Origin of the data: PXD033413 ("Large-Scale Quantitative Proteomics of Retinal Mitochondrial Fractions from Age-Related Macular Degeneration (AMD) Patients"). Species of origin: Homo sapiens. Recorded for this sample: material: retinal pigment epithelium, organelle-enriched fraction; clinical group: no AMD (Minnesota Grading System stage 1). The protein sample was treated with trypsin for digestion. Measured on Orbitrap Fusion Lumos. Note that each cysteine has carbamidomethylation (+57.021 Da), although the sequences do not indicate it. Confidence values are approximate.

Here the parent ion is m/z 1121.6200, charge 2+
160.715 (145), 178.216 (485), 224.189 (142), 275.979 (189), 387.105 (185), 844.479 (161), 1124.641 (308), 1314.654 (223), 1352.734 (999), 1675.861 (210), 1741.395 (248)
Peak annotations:
- 1124.641: y11
- 1352.734: y13 +PM
- 1675.861: y16 +GHE
Call: LLIQVGHEPMPPTLGTNVLGR
Conf.: tentative, 60%
Not ruled out: none